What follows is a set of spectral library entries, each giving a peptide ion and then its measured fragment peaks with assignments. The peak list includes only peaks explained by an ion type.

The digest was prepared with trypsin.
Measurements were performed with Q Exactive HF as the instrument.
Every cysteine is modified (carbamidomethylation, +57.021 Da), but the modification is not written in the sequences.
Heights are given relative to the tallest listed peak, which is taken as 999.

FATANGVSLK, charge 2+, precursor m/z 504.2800
120.0814 : 999 (Imm-F)
129.1021 : 211 (y1-H2O)
130.0861 : 147 (y1-NH3)
147.1127 : 127 (y1)
173.1281 : 58 (internal SL-CO)
191.1176 : 323 (a2)
201.1231 : 108 (internal SL)
219.1128 : 166 (b2)
243.1087 : 82 (internal ANG)
302.1465 : 52 (b3-H2O)
347.2270 : 158 (y3)
617.3603 : 124 (y6)
688.3958 : 91 (y7)
789.4417 : 185 (y8)
860.4885 : 75 (y9)
Probability: 0.99